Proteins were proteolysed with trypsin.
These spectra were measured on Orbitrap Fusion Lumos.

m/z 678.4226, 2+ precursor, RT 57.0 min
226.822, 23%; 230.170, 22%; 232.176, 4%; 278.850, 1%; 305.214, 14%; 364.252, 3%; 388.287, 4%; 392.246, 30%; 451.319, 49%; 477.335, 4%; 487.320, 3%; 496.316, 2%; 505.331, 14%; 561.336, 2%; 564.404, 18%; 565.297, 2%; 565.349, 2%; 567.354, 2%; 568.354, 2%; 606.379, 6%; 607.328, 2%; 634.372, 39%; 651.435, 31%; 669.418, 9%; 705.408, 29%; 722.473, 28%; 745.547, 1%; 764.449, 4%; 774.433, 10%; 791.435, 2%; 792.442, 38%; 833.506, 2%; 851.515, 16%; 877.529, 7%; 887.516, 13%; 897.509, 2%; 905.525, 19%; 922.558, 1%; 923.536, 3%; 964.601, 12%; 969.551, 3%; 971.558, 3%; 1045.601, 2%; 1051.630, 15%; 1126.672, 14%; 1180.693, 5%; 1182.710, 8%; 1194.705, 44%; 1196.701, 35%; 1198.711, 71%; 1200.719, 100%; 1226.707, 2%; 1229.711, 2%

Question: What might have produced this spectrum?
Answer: {"[+304.2071]-SLEASIK[+304.2071]": "99%"}

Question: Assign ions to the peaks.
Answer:
- y1, 451.319
- b3, 634.372
- b5, 792.442
- y3, 651.435
- b1, 392.246
- b4, 705.408
- y4, 722.473
- b6, 905.525
- y2, 564.404
- y5, 851.515
- whole tag, 305.214
- b2, 505.331
- b6-H2O, 887.516
- y6, 964.601
- b5-H2O, 774.433
- p-H2O++, 669.418
- a6, 877.529
- a3, 606.379
- a5, 764.449
- a2, 477.335
- a1, 364.252
- b2-H2O, 487.320
- y5-H2O, 833.506